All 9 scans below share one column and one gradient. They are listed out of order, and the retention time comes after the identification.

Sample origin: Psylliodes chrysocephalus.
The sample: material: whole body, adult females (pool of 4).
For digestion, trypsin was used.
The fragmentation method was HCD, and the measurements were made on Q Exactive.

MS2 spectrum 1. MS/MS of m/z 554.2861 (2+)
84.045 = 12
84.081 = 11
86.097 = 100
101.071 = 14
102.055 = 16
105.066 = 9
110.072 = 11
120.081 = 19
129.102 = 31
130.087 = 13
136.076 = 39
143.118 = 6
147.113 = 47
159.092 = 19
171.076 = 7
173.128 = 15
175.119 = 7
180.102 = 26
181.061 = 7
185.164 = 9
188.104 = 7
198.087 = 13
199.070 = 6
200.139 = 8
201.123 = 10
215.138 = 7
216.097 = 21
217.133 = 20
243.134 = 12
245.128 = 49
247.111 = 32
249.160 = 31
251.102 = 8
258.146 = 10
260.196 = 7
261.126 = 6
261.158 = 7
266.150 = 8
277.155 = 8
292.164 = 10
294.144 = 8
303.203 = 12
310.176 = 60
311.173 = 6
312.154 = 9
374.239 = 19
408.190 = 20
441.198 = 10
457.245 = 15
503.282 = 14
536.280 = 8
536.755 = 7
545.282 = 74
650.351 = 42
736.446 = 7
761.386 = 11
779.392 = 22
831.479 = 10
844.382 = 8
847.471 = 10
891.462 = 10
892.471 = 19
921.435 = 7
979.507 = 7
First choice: QSLEFEAGVK
Reliability: confident, 99%
Peak identities:
84.045 = 12 imm. E-H2O
84.081 = 11 imm. K-NH3
86.097 = 100 imm. L/I
101.071 = 14 a1
102.055 = 16 imm. E
105.066 = 9 ?
110.072 = 11 ?
120.081 = 19 imm. F
129.102 = 31 y1-H2O
130.087 = 13 y1-NH3
136.076 = 39 ?
143.118 = 6 ?
147.113 = 47 y1
159.092 = 19 ?
171.076 = 7 ?
173.128 = 15 internal SL-CO
175.119 = 7 ?
180.102 = 26 ?
181.061 = 7 ?
185.164 = 9 ?
188.104 = 7 a2
198.087 = 13 b2-H2O
199.070 = 6 b2-NH3
200.139 = 8 ?
201.123 = 10 internal SL
215.138 = 7 internal LE-CO
216.097 = 21 b2
217.133 = 20 ?
243.134 = 12 internal LE
245.128 = 49 ?
247.111 = 32 ?
249.160 = 31 ?
251.102 = 8 ?
258.146 = 10 ?
260.196 = 7 ?
261.126 = 6 ?
261.158 = 7 ?
266.150 = 8 ?
277.155 = 8 ?
292.164 = 10 ?
294.144 = 8 ?
303.203 = 12 y3
310.176 = 60 ?
311.173 = 6 b3-H2O
312.154 = 9 b3-NH3
374.239 = 19 y4
408.190 = 20 ?
441.198 = 10 b4-NH3
457.245 = 15 ?
503.282 = 14 y5
536.280 = 8 ?
536.755 = 7 ?
545.282 = 74 p-H2O^2+
650.351 = 42 y6
736.446 = 7 ?
761.386 = 11 y7-H2O
779.392 = 22 y7
831.479 = 10 ?
844.382 = 8 b8-H2O
847.471 = 10 ?
891.462 = 10 ?
892.471 = 19 y8
921.435 = 7 ?
979.507 = 7 y9
tR = 29.1 min

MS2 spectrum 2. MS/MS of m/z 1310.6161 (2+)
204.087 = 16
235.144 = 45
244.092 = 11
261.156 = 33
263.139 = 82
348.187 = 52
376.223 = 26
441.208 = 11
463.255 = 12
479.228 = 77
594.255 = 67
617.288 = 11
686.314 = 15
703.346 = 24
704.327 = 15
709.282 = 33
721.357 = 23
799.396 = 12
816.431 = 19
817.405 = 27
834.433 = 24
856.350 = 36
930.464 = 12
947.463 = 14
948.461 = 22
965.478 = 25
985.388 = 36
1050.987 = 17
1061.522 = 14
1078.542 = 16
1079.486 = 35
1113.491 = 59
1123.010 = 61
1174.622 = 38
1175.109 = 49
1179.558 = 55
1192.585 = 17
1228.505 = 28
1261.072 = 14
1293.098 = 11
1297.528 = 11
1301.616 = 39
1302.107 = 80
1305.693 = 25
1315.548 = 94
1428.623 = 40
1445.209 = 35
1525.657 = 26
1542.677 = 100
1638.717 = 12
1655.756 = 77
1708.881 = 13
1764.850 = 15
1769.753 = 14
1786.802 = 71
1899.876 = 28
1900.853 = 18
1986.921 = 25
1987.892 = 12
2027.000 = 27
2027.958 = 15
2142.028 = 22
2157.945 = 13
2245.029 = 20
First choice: VYLSGNSLMLNISDKEFDDMSNK
Reliability: confident, 99%
Peak identities:
204.087 = 16 ?
235.144 = 45 a2
244.092 = 11 ?
261.156 = 33 y2
263.139 = 82 b2
348.187 = 52 y3
376.223 = 26 b3
441.208 = 11 ?
463.255 = 12 b4
479.228 = 77 y4
594.255 = 67 y5
617.288 = 11 b6-NH3
686.314 = 15 ?
703.346 = 24 b7-H2O
704.327 = 15 b7-NH3
709.282 = 33 y6
721.357 = 23 b7
799.396 = 12 ?
816.431 = 19 b8-H2O
817.405 = 27 b8-NH3
834.433 = 24 b8
856.350 = 36 y7
930.464 = 12 ?
947.463 = 14 b9-H2O
948.461 = 22 b9-NH3
965.478 = 25 b9
985.388 = 36 y8
1050.987 = 17 y18^2+
1061.522 = 14 b10-NH3
1078.542 = 16 b10
1079.486 = 35 y19^2+
1113.491 = 59 y9
1123.010 = 61 y20^2+
1174.622 = 38 ?
1175.109 = 49 ?
1179.558 = 55 y21^2+
1192.585 = 17 b11
1228.505 = 28 y10
1261.072 = 14 y22^2+
1293.098 = 11 ?
1297.528 = 11 y11-H2O
1301.616 = 39 p-H2O^2+
1302.107 = 80 p-NH3^2+
1305.693 = 25 b12
1315.548 = 94 y11
1428.623 = 40 y12
1445.209 = 35 ?
1525.657 = 26 y13-NH3
1542.677 = 100 y13
1638.717 = 12 y14-NH3
1655.756 = 77 y14
1708.881 = 13 ?
1764.850 = 15 b16
1769.753 = 14 y15-NH3
1786.802 = 71 y15
1899.876 = 28 y16
1900.853 = 18 ?
1986.921 = 25 y17
1987.892 = 12 ?
2027.000 = 27 b18
2027.958 = 15 ?
2142.028 = 22 b19
2157.945 = 13 y19
2245.029 = 20 y20
tR = 63.0 min

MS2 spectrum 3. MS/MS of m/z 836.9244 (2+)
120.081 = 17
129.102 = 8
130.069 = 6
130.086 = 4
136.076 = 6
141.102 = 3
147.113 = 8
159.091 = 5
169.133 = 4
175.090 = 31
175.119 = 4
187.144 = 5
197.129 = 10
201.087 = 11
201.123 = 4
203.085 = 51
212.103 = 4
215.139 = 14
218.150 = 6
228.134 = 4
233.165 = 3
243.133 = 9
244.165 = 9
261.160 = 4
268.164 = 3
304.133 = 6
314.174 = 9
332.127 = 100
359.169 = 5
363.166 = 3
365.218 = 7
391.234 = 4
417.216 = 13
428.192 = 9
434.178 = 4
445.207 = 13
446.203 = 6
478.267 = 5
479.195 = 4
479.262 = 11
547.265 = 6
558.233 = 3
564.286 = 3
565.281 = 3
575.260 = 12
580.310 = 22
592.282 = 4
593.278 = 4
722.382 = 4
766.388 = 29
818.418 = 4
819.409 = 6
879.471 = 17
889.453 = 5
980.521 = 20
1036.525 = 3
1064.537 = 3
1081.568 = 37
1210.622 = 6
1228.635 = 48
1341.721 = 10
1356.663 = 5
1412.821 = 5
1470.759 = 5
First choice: MAEIFTTLWTNFAK
Reliability: confident, 99%
Peak identities:
120.081 = 17 imm. F
129.102 = 8 y1-H2O
130.069 = 6 ?
130.086 = 4 y1-NH3
136.076 = 6 ?
141.102 = 3 ?
147.113 = 8 y1
159.091 = 5 imm. W
169.133 = 4 ?
175.090 = 31 a2
175.119 = 4 ?
187.144 = 5 internal TL-CO
197.129 = 10 internal TL-H2O
201.087 = 11 internal AE
201.123 = 4 y2-NH3
203.085 = 51 b2
212.103 = 4 ?
215.139 = 14 internal TL
218.150 = 6 y2
228.134 = 4 ?
233.165 = 3 internal IF-CO
243.133 = 9 internal EI
244.165 = 9 ?
261.160 = 4 internal IF
268.164 = 3 ?
304.133 = 6 a3
314.174 = 9 internal AEI
332.127 = 100 b3
359.169 = 5 ?
363.166 = 3 internal TNF
365.218 = 7 y3
391.234 = 4 ?
417.216 = 13 a4
428.192 = 9 ?
434.178 = 4 ?
445.207 = 13 b4
446.203 = 6 ?
478.267 = 5 ?
479.195 = 4 ?
479.262 = 11 y4
547.265 = 6 ?
558.233 = 3 ?
564.286 = 3 a5
565.281 = 3 ?
575.260 = 12 ?
580.310 = 22 y5
592.282 = 4 b5
593.278 = 4 ?
722.382 = 4 ?
766.388 = 29 y6
818.418 = 4 ?
819.409 = 6 ?
879.471 = 17 y7
889.453 = 5 b8-H2O
980.521 = 20 y8
1036.525 = 3 ?
1064.537 = 3 y9-NH3
1081.568 = 37 y9
1210.622 = 6 y10-H2O
1228.635 = 48 y10
1341.721 = 10 y11
1356.663 = 5 ?
1412.821 = 5 ?
1470.759 = 5 y12
tR = 81.7 min

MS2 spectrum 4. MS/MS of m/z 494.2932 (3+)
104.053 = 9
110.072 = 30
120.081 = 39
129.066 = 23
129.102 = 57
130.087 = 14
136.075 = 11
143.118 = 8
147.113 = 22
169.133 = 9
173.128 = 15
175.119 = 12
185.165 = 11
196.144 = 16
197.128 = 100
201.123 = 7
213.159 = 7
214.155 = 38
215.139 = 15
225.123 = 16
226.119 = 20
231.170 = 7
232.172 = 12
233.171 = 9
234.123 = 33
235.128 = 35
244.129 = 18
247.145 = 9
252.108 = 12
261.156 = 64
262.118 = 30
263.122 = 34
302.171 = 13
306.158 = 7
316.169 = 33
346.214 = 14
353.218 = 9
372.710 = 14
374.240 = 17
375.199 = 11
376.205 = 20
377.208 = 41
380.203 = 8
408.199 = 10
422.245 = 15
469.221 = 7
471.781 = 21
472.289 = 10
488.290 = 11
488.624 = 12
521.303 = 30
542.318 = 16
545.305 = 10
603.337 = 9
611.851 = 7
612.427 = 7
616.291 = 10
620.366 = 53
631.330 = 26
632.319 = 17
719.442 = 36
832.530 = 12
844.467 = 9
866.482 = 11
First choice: QIGVNHIVVFINK
Reliability: confident, 99%
Peak identities:
104.053 = 9 ?
110.072 = 30 imm. H
120.081 = 39 imm. F
129.066 = 23 ?
129.102 = 57 y1-H2O
130.087 = 14 y1-NH3
136.075 = 11 ?
143.118 = 8 ?
147.113 = 22 y1
169.133 = 9 ?
173.128 = 15 ?
175.119 = 12 ?
185.165 = 11 internal IV-CO
196.144 = 16 ?
197.128 = 100 ?
201.123 = 7 ?
213.159 = 7 internal IV
214.155 = 38 a2
215.139 = 15 ?
225.123 = 16 b2-NH3
226.119 = 20 ?
231.170 = 7 ?
232.172 = 12 ?
233.171 = 9 ?
234.123 = 33 ?
235.128 = 35 ?
244.129 = 18 y2-NH3
247.145 = 9 internal VF
252.108 = 12 internal NH
261.156 = 64 y2
262.118 = 30 ?
263.122 = 34 ?
302.171 = 13 ?
306.158 = 7 ?
316.169 = 33 b6-H2O^2+
346.214 = 14 internal VVF
353.218 = 9 ?
372.710 = 14 b7-H2O^2+
374.240 = 17 y3
375.199 = 11 ?
376.205 = 20 ?
377.208 = 41 ?
380.203 = 8 ?
408.199 = 10 internal GVNH
422.245 = 15 b8-H2O^2+
469.221 = 7 ?
471.781 = 21 b9-H2O^2+
472.289 = 10 ?
488.290 = 11 p-H2O^3+
488.624 = 12 p-H2O^3+ M+1
521.303 = 30 y4
542.318 = 16 y9^2+
545.305 = 10 ?
603.337 = 9 ?
611.851 = 7 y11-NH3^2+
612.427 = 7 ?
616.291 = 10 ?
620.366 = 53 ?
631.330 = 26 b6-H2O
632.319 = 17 b6-NH3
719.442 = 36 y6
832.530 = 12 y7
844.467 = 9 b8-NH3
866.482 = 11 ?
tR = 41.7 min

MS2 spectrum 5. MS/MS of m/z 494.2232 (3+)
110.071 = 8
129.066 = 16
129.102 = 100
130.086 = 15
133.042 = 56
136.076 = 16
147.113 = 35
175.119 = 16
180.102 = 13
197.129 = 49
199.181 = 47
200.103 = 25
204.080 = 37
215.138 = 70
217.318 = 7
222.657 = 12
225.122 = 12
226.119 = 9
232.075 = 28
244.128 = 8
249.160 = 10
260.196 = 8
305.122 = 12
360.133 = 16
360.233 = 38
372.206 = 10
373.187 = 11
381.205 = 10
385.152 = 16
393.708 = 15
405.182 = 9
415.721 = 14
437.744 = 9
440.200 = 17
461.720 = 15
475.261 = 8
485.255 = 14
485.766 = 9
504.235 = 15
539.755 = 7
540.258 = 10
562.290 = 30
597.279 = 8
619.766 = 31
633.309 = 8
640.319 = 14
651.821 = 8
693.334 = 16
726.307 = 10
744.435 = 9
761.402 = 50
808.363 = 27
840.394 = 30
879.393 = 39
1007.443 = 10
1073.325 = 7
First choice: EIC(+57.02)AQADMSDGKR
Reliability: confident, 99%
Peak identities:
110.071 = 8 ?
129.066 = 16 ?
129.102 = 100 ?
130.086 = 15 ?
133.042 = 56 imm. C(cam)
136.076 = 16 ?
147.113 = 35 ?
175.119 = 16 y1
180.102 = 13 ?
197.129 = 49 ?
199.181 = 47 ?
200.103 = 25 ?
204.080 = 37 ?
215.138 = 70 a2
217.318 = 7 ?
222.657 = 12 ?
225.122 = 12 b2-H2O
226.119 = 9 ?
232.075 = 28 ?
244.128 = 8 ?
249.160 = 10 ?
260.196 = 8 ?
305.122 = 12 ?
360.133 = 16 internal C(+57.02)AQ
360.233 = 38 y3
372.206 = 10 ?
373.187 = 11 ?
381.205 = 10 ?
385.152 = 16 b3-H2O
393.708 = 15 ?
405.182 = 9 ?
415.721 = 14 ?
437.744 = 9 ?
440.200 = 17 y8^2+
461.720 = 15 ?
475.261 = 8 y4
485.255 = 14 ?
485.766 = 9 ?
504.235 = 15 y9^2+
539.755 = 7 y10^2+
540.258 = 10 ?
562.290 = 30 y5
597.279 = 8 ?
619.766 = 31 y11^2+
633.309 = 8 ?
640.319 = 14 ?
651.821 = 8 ?
693.334 = 16 y6
726.307 = 10 ?
744.435 = 9 ?
761.402 = 50 ?
808.363 = 27 y7
840.394 = 30 ?
879.393 = 39 y8
1007.443 = 10 y9
1073.325 = 7 ?
tR = 16.1 min

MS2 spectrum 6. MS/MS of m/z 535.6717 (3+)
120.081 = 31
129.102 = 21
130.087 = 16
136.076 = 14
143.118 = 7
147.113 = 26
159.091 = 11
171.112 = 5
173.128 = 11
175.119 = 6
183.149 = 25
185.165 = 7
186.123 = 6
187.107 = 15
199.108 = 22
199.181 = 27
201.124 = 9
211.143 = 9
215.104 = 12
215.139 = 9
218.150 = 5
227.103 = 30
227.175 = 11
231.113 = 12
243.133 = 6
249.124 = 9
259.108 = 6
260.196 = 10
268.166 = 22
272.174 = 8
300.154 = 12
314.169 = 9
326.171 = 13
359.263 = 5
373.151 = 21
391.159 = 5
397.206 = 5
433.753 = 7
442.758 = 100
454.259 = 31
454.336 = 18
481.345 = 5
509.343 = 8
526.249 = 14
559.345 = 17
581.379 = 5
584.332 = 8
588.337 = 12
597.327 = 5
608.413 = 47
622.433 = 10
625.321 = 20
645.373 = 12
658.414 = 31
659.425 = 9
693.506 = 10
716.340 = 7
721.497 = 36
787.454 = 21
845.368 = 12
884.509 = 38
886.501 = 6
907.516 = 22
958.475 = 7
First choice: KLLVPGLPEVAEVIK
Reliability: confident, 99%
Peak identities:
120.081 = 31 ?
129.102 = 21 y1-H2O
130.087 = 16 y1-NH3
136.076 = 14 ?
143.118 = 7 ?
147.113 = 26 y1
159.091 = 11 ?
171.112 = 5 ?
173.128 = 11 ?
175.119 = 6 ?
183.149 = 25 ?
185.165 = 7 ?
186.123 = 6 ?
187.107 = 15 ?
199.108 = 22 ?
199.181 = 27 ?
201.124 = 9 ?
211.143 = 9 ?
215.104 = 12 ?
215.139 = 9 ?
218.150 = 5 ?
227.103 = 30 ?
227.175 = 11 ?
231.113 = 12 ?
243.133 = 6 ?
249.124 = 9 ?
259.108 = 6 ?
260.196 = 10 y2
268.166 = 22 internal PGL
272.174 = 8 ?
300.154 = 12 internal EVA
314.169 = 9 ?
326.171 = 13 internal PEV
359.263 = 5 y3
373.151 = 21 ?
391.159 = 5 ?
397.206 = 5 internal GLPE
433.753 = 7 y8-H2O^2+
442.758 = 100 y8^2+
454.259 = 31 ?
454.336 = 18 b4
481.345 = 5 ?
509.343 = 8 ?
526.249 = 14 internal PEVAE
559.345 = 17 y5
581.379 = 5 ?
584.332 = 8 ?
588.337 = 12 ?
597.327 = 5 ?
608.413 = 47 b6
622.433 = 10 ?
625.321 = 20 internal PEVAEV
645.373 = 12 ?
658.414 = 31 y6
659.425 = 9 ?
693.506 = 10 a7
716.340 = 7 ?
721.497 = 36 b7
787.454 = 21 y7
845.368 = 12 ?
884.509 = 38 y8
886.501 = 6 ?
907.516 = 22 ?
958.475 = 7 ?
tR = 62.3 min

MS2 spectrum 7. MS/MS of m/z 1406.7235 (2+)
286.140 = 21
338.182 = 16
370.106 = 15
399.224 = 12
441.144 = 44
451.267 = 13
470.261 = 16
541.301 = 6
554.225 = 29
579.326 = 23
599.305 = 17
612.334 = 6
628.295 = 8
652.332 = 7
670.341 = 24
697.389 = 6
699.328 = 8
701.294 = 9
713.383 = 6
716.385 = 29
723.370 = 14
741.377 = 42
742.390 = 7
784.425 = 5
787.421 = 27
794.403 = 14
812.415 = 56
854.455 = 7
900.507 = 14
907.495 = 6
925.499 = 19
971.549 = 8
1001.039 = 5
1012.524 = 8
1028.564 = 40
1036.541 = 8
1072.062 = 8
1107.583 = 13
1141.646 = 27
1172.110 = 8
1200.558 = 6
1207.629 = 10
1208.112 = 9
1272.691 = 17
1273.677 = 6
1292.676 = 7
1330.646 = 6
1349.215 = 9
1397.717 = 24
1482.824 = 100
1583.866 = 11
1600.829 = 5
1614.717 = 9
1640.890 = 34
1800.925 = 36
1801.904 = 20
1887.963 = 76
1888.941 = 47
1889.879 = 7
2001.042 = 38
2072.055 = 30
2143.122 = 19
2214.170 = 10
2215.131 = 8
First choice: DLGLAEAAALSC(+57.02)GTPLMLGALAHQIYR
Reliability: confident, 99%
Peak identities:
286.140 = 21 b3
338.182 = 16 y2
370.106 = 15 ?
399.224 = 12 b4
441.144 = 44 ?
451.267 = 13 y3
470.261 = 16 b5
541.301 = 6 ?
554.225 = 29 ?
579.326 = 23 y4
599.305 = 17 b6
612.334 = 6 ?
628.295 = 8 ?
652.332 = 7 b7-H2O
670.341 = 24 b7
697.389 = 6 ?
699.328 = 8 ?
701.294 = 9 ?
713.383 = 6 a8
716.385 = 29 y5
723.370 = 14 b8-H2O
741.377 = 42 b8
742.390 = 7 ?
784.425 = 5 a9
787.421 = 27 y6
794.403 = 14 b9-H2O
812.415 = 56 b9
854.455 = 7 ?
900.507 = 14 y7
907.495 = 6 b10-H2O
925.499 = 19 b10
971.549 = 8 y8
1001.039 = 5 ?
1012.524 = 8 b11
1028.564 = 40 y9
1036.541 = 8 y19^2+
1072.062 = 8 y20^2+
1107.583 = 13 y21^2+
1141.646 = 27 y10
1172.110 = 8 y22^2+
1200.558 = 6 ?
1207.629 = 10 y23^2+
1208.112 = 9 ?
1272.691 = 17 y11
1273.677 = 6 ?
1292.676 = 7 y25^2+
1330.646 = 6 ?
1349.215 = 9 y26^2+
1397.717 = 24 p-H2O^2+
1482.824 = 100 y13
1583.866 = 11 y14
1600.829 = 5 ?
1614.717 = 9 ?
1640.890 = 34 y15
1800.925 = 36 y16
1801.904 = 20 ?
1887.963 = 76 y17
1888.941 = 47 ?
1889.879 = 7 ?
2001.042 = 38 y18
2072.055 = 30 ?
2143.122 = 19 y20
2214.170 = 10 y21
2215.131 = 8 ?
tR = 84.9 min

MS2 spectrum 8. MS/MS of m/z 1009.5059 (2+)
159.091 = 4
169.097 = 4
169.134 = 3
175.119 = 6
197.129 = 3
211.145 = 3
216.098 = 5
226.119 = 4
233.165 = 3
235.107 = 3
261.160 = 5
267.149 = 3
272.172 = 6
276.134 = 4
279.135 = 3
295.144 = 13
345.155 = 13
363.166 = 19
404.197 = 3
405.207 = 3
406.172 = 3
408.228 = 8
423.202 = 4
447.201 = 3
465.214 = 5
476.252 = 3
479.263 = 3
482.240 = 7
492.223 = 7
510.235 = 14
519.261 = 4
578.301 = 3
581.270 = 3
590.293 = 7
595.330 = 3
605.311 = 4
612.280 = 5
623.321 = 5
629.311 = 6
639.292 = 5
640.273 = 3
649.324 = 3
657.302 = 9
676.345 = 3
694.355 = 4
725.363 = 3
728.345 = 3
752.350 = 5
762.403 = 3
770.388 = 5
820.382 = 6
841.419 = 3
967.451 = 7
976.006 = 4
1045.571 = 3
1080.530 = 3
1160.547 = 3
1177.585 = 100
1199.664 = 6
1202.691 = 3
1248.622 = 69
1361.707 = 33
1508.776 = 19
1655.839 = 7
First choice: FSQFFIAPLFTENATER
Reliability: confident, 99%
Peak identities:
159.091 = 4 ?
169.097 = 4 internal AP
169.134 = 3 ?
175.119 = 6 y1
197.129 = 3 ?
211.145 = 3 internal PL
216.098 = 5 internal SQ
226.119 = 4 ?
233.165 = 3 internal FI-CO
235.107 = 3 b2
261.160 = 5 internal FI
267.149 = 3 internal FF-CO
272.172 = 6 ?
276.134 = 4 internal QF
279.135 = 3 ?
295.144 = 13 internal FF
345.155 = 13 b3-H2O
363.166 = 19 b3
404.197 = 3 ?
405.207 = 3 y3
406.172 = 3 ?
408.228 = 8 internal FFI
423.202 = 4 internal QFF
447.201 = 3 ?
465.214 = 5 ?
476.252 = 3 y4
479.263 = 3 internal FFIA
482.240 = 7 a4
492.223 = 7 b4-H2O
510.235 = 14 b4
519.261 = 4 ?
578.301 = 3 ?
581.270 = 3 ?
590.293 = 7 y5
595.330 = 3 ?
605.311 = 4 ?
612.280 = 5 ?
623.321 = 5 ?
629.311 = 6 a5
639.292 = 5 b5-H2O
640.273 = 3 b5-NH3
649.324 = 3 ?
657.302 = 9 b5
676.345 = 3 ?
694.355 = 4 ?
725.363 = 3 ?
728.345 = 3 ?
752.350 = 5 ?
762.403 = 3 ?
770.388 = 5 b6
820.382 = 6 y7
841.419 = 3 b7
967.451 = 7 y8
976.006 = 4 ?
1045.571 = 3 ?
1080.530 = 3 y9
1160.547 = 3 y10-NH3
1177.585 = 100 y10
1199.664 = 6 ?
1202.691 = 3 ?
1248.622 = 69 y11
1361.707 = 33 y12
1508.776 = 19 y13
1655.839 = 7 y14
tR = 79.0 min

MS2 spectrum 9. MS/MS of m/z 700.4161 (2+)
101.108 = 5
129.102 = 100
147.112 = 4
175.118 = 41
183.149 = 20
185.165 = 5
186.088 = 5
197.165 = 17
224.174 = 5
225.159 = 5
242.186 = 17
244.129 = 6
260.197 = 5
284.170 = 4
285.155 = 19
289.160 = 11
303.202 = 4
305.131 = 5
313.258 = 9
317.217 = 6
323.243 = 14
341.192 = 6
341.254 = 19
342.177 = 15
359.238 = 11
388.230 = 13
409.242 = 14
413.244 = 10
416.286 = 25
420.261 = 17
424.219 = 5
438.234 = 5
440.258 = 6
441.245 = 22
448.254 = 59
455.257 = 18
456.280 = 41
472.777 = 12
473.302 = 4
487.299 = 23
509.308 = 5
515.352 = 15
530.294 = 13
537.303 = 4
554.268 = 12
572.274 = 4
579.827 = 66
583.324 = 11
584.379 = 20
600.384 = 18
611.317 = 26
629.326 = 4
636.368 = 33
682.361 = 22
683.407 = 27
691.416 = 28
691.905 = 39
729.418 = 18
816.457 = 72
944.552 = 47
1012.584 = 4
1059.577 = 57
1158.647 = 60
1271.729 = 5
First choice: KIVDKSEIVVNR
Reliability: confident, 99%
Peak identities:
101.108 = 5 a1
129.102 = 100 ?
147.112 = 4 ?
175.118 = 41 y1
183.149 = 20 ?
185.165 = 5 ?
186.088 = 5 ?
197.165 = 17 ?
224.174 = 5 b2-H2O
225.159 = 5 b2-NH3
242.186 = 17 b2
244.129 = 6 internal DK
260.197 = 5 ?
284.170 = 4 ?
285.155 = 19 ?
289.160 = 11 y2
303.202 = 4 ?
305.131 = 5 ?
313.258 = 9 a3
317.217 = 6 ?
323.243 = 14 b3-H2O
341.192 = 6 ?
341.254 = 19 b3
342.177 = 15 ?
359.238 = 11 ?
388.230 = 13 y3
409.242 = 14 ?
413.244 = 10 ?
416.286 = 25 ?
420.261 = 17 ?
424.219 = 5 ?
438.234 = 5 ?
440.258 = 6 ?
441.245 = 22 ?
448.254 = 59 ?
455.257 = 18 ?
456.280 = 41 b4
472.777 = 12 y8^2+
473.302 = 4 ?
487.299 = 23 y4
509.308 = 5 ?
515.352 = 15 ?
530.294 = 13 y9^2+
537.303 = 4 ?
554.268 = 12 ?
572.274 = 4 ?
579.827 = 66 y10^2+
583.324 = 11 ?
584.379 = 20 b5
600.384 = 18 y5
611.317 = 26 ?
629.326 = 4 ?
636.368 = 33 y11^2+
682.361 = 22 ?
683.407 = 27 ?
691.416 = 28 p-H2O^2+
691.905 = 39 p-NH3^2+
729.418 = 18 y6
816.457 = 72 y7
944.552 = 47 y8
1012.584 = 4 ?
1059.577 = 57 y9
1158.647 = 60 y10
1271.729 = 5 y11
tR = 18.4 min